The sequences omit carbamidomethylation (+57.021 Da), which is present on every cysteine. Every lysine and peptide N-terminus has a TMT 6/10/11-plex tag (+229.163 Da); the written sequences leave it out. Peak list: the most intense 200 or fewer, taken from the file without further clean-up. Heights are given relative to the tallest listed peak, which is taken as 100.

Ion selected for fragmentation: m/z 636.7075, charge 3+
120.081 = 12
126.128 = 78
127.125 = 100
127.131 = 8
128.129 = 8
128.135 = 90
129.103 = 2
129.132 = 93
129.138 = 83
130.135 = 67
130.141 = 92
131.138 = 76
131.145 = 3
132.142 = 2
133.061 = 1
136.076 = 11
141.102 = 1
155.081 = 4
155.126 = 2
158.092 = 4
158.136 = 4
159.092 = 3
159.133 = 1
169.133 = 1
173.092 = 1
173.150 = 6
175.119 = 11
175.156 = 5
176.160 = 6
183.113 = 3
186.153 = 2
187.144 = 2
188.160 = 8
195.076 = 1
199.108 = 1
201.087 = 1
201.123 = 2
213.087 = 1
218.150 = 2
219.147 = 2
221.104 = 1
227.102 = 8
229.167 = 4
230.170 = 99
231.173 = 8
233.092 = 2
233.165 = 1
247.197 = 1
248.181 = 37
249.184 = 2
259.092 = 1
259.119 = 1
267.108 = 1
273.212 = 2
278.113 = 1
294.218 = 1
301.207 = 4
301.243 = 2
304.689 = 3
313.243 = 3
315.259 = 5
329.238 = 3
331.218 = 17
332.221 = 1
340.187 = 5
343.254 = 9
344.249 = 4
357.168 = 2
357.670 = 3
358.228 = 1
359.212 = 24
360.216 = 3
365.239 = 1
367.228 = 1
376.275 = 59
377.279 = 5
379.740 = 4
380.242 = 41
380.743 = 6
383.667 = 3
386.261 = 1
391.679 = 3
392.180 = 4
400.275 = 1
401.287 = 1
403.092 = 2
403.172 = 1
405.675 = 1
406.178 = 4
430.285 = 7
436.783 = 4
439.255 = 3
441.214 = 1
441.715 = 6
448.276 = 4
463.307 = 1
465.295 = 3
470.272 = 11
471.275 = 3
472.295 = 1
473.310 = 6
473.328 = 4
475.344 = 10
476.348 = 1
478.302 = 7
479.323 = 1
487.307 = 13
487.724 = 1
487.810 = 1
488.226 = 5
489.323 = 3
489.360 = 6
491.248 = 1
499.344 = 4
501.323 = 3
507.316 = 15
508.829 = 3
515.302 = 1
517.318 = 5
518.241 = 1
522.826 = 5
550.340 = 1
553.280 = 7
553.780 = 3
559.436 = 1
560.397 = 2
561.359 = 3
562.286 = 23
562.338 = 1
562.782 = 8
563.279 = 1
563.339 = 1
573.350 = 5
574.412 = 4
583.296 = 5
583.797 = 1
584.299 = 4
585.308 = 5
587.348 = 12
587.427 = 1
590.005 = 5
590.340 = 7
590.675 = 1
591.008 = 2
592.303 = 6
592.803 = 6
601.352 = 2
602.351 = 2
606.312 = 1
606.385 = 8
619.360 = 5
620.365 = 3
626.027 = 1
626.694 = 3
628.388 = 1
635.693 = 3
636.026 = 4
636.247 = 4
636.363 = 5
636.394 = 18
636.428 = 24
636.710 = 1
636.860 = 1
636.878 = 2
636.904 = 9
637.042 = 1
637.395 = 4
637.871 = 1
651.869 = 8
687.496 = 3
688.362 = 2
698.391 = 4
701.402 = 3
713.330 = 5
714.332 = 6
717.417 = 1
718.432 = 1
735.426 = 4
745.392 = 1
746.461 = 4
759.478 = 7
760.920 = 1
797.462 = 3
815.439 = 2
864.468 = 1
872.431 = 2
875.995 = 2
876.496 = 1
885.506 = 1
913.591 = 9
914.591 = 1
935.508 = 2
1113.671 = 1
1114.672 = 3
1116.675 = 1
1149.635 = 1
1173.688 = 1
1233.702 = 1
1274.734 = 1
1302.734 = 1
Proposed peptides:
1. KGDLTAEEVMK - 99%
Mods: only the fixed ones | Elemental formula: C75[13C]12H149N16[15N]3O25S | Calculated mass: 1907.1006 Da | Share of listed intensity explained: 63% | Cleavages seen: 9 of 10 | Taxon: Mus musculus | Precursor neutral mass: 1907.101 Da | Order not fixed by the main ion series: G2-D3
Labelled peaks: [(376.275, "y1"), (507.316, "y2"), (606.385, "y3"), (735.426, "y4"), (864.468, "y5"), (935.508, "y6"), (1149.635, "y8"), (587.427, "b1"), (294.218, "b1++"), (759.478, "b3"), (380.242, "b3++"), (436.783, "b4++"), (487.307, "b5++"), (522.826, "b6++"), (1173.688, "b7"), (587.348, "b7++"), (1302.734, "b8"), (651.869, "b8++"), (701.402, "b9++"), (717.417, "y4-H2O"), (359.212, "y4-H2O++"), (478.302, "b5-H2O++"), (559.436, "a1"), (1274.734, "a8"), (636.710, "p+++"), (230.170, "intact tag"), (126.128, "reporter"), (127.125, "reporter"), (127.131, "reporter"), (128.129, "reporter"), (128.135, "reporter"), (129.132, "reporter"), (129.138, "reporter"), (130.135, "reporter"), (130.141, "reporter"), (131.138, "reporter"), (131.145, "reporter"), (132.142, "reporter isotope"), (231.173, "intact tag isotope"), (377.279, "y1 isotope"), (380.743, "b3++ isotope"), (487.810, "b5++ isotope")]

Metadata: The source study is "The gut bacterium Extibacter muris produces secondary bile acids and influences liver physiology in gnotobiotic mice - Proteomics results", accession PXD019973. The sample is from Mus musculus. Conditions of this sample: material: liver. Cleavage enzyme: trypsin. The measurements were made on Q Exactive HF.